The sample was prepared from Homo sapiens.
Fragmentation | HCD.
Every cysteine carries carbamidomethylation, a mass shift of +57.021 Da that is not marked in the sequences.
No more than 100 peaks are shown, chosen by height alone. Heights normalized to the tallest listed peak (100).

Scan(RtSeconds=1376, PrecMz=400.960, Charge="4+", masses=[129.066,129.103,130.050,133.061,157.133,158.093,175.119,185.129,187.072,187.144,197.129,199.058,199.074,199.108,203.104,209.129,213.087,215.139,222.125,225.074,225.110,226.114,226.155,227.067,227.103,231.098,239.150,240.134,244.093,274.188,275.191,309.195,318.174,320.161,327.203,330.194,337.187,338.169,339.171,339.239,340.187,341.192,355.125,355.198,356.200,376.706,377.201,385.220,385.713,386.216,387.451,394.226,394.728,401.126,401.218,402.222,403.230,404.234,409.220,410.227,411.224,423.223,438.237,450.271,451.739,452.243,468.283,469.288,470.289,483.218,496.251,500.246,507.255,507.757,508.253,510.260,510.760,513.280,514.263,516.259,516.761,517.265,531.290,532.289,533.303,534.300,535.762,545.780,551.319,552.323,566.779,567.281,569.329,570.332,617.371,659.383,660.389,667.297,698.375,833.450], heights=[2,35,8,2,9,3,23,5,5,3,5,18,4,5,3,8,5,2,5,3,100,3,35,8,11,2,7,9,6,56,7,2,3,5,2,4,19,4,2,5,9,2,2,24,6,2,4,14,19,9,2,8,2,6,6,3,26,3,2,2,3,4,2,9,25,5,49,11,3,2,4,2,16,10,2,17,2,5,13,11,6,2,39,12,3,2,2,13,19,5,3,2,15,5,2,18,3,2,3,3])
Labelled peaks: [(175.12, "y1"), (274.19, "y2"), (403.23, "y3"), (531.29, "y4"), (659.38, "y5"), (330.19, "y5^2+"), (394.23, "y6^2+"), (451.74, "y7^2+"), (516.26, "y8^2+"), (566.78, "y9^2+"), (226.16, "b2"), (355.20, "b3"), (468.28, "b4"), (569.33, "b5"), (698.38, "b6"), (158.09, "y1-NH3"), (385.22, "y3-H2O"), (513.28, "y4-H2O"), (514.26, "y4-NH3"), (385.71, "y6-NH3^2+"), (507.26, "y8-H2O^2+"), (209.13, "b2-NH3"), (337.19, "b3-H2O"), (338.17, "b3-NH3"), (450.27, "b4-H2O"), (551.32, "b5-H2O"), (327.20, "a3"), (187.14, "internal LT-CO"), (197.13, "internal LT-H2O"), (199.11, "internal PE-CO"), (203.10, "internal TE-CO"), (213.09, "internal TE-H2O"), (215.14, "internal LT"), (227.10, "internal PE"), (231.10, "internal TE"), (244.09, "internal DQ"), (340.19, "internal PEL"), (500.25, "internal DQKQ"), (275.19, "y2 iso1"), (339.17, "b3-NH3 iso1"), (341.19, "internal PEL iso1"), (356.20, "b3 iso1"), (386.22, "y6-NH3^2+ iso1"), (394.73, "y6^2+ iso1"), (404.23, "y3 iso1"), (452.24, "y7^2+ iso1"), (469.29, "b4 iso1"), (470.29, "b4 iso2"), (507.76, "y8-H2O^2+ iso1"), (516.76, "y8^2+ iso1"), (517.27, "y8^2+ iso2"), (532.29, "y4 iso1"), (552.32, "b5-H2O iso1"), (567.28, "y9^2+ iso1"), (570.33, "b5 iso1"), (660.39, "y5 iso1")]
First choice: KPELTEDQKQEVR with an M+1 precursor, probability 90%
Modifications: none | Formula: C67H114N20O25 | Monoisotopic mass: 1598.8264 Da | Explained intensity: 65% | Backbone bonds with an ion: 11 of 12 | Protein match: Centrin-1 (CETN1, Q12798) | Protein positions: 22-34